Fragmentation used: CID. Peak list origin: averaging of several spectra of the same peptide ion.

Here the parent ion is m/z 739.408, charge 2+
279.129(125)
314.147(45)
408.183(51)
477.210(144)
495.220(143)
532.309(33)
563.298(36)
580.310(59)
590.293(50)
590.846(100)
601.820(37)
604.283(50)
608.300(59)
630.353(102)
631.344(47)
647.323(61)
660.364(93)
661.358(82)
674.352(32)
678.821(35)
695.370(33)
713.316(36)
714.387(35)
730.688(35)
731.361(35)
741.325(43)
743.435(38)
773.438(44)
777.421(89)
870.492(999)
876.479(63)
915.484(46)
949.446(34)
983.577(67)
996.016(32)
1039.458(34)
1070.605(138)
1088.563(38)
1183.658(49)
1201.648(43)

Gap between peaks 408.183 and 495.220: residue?
Here the gap is 87.037, a match for serine (S) with its residue mass of 87.032.

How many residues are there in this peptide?
The peptide has 13 residues.

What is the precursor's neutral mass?
In daltons, 1476.801, from (m/z − 1.00728) × 2.

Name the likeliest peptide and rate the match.
MYLSLPLPSTVTR [confident, 99%]

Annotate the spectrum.
408.18: b3; 477.21: b4-H2O; 495.22: b4; 563.30: y5; 580.31: a5; 590.29: b5-H2O; 608.30: b5; 660.36: y6; 661.36: y6+i; 773.44: y7; 870.49: y8; 915.48: b8; 983.58: y9; 1070.61: y10; 1183.66: y11

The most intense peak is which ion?
Ion y8 is the peak at m/z 870.492: the last 8 residues (PLPSTVTR), charge 1+.

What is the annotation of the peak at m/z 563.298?
m/z 563.298 corresponds to y5, i.e. the last 5 residues (STVTR), charge 1+.